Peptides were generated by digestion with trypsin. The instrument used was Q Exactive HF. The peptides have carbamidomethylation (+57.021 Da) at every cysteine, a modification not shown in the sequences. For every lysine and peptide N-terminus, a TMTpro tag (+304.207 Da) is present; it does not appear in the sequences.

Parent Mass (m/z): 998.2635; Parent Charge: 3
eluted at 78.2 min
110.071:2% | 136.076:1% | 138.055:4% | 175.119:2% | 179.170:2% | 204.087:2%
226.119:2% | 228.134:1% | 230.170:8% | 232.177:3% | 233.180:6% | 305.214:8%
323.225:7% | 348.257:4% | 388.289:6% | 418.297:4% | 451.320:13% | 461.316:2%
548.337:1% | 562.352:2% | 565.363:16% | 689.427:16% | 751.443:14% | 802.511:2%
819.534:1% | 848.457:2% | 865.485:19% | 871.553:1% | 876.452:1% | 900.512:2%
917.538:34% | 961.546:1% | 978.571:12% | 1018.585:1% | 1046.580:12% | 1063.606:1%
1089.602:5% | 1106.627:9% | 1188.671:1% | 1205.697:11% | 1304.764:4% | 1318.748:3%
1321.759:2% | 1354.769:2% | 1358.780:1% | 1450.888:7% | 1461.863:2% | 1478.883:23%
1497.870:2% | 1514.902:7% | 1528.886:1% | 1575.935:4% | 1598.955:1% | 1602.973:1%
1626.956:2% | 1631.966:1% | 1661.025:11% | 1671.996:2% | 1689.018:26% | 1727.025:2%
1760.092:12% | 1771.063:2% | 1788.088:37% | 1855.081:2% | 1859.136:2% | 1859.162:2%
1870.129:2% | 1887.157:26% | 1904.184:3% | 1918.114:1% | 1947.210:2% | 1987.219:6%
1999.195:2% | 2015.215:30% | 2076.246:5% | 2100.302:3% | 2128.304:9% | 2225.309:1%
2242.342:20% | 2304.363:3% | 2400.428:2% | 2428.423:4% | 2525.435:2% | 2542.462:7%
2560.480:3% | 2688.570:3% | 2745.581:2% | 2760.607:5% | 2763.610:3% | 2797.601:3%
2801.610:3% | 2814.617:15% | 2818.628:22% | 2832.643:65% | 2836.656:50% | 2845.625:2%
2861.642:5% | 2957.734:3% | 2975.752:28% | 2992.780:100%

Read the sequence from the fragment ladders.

The neutral mass is 2991.769 Da for the 3+ precursor at m/z 998.2635.

Beginning at water plus a proton (19.018), read the y ions from the C-terminus:
y1 451.320: +432.302 = K(+304.21)
y2 565.363: +114.043 = N
y3 751.443: +186.080 = W
y4 865.485: +114.042 = N
y5 978.571: +113.086 = L/I
y6 1106.627: +128.056 = Q
y7 1205.697: +99.070 = V
y8 1304.764: +99.067 = V
y10 1514.902: +210.138 = a gap, perhaps L/I + P
y11 1947.210: +432.308 = K(+304.21)
y12 2076.246: +129.036 = E
y14 2304.363: +228.117 = a gap, perhaps D + L/I, or E + V
From the final y ion to the whole peptide (MH+): 688.41 = an unassigned stretch

The b series is read from the N-terminus and starts from a proton (1.007):
b1 461.316: +460.309 = R with the terminal +304.21
b3 689.427: +228.111 = a gap, perhaps D + L/I, or E + V, or M + P
b4 802.511: +113.084 = L/I
b5 917.538: +115.027 = D
b6 1046.580: +129.042 = E
b7 1478.883: +432.303 = K(+304.21)
b8 1575.935: +97.052 = P
b9 1689.018: +113.083 = L/I
b10 1788.088: +99.070 = V
b11 1887.157: +99.069 = V
b12 2015.215: +128.058 = Q
b13 2128.304: +113.089 = L/I
b14 2242.342: +114.038 = N
b15 2428.423: +186.081 = W
b16 2542.462: +114.039 = N
The last b ion falls 432.30 short of MH+ minus water, which corresponds to K(+304.21)

Sequence with mass gaps: R[228.111]LDEKPLVVQLNWNK. L is written for L/I.

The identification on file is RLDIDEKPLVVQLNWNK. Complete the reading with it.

228.111: LD, 228.111 by calculation
Whole peptide: calculated 2991.769 Da, measured 2991.769.

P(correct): 99%
Ion assignments: {"VQ internal": 228.134, "intact tag": 305.214, "y1+": 451.320, "b1+": 461.316, "y2-NH3+": 548.337, "EK internal": 562.352, "y2+": 565.363, "b3+": 689.427, "y3+": 751.443, "b4+": 802.511, "y4-NH3+": 848.457, "y4+": 865.485, "b5-NH3+": 900.512, "b5+": 917.538, "y5-NH3+": 961.546, "y5+": 978.571, "a6+": 1018.585, "b6+": 1046.580, "y6-NH3+": 1089.602, "y6+": 1106.627, "y7-NH3+": 1188.671, "y7+": 1205.697, "y8+": 1304.764, "a7+": 1450.888, "b7-NH3+": 1461.863, "b7+": 1478.883, "y10-NH3+": 1497.870, "y10+": 1514.902, "b8+": 1575.935, "a9+": 1661.025, "b9-NH3+": 1671.996, "b9+": 1689.018, "a10+": 1760.092, "b10-NH3+": 1771.063, "b10+": 1788.088, "a11+": 1859.162, "b11-NH3+": 1870.129, "b11+": 1887.157, "y11+": 1947.210, "a12+": 1987.219, "b12+": 2015.215, "y12+": 2076.246, "a13+": 2100.302, "b13+": 2128.304, "b14-NH3+": 2225.309, "b14+": 2242.342, "y14+": 2304.363, "a15+": 2400.428, "b15+": 2428.423, "b16-NH3+": 2525.435, "b16+": 2542.462, "precursor+": 2992.780}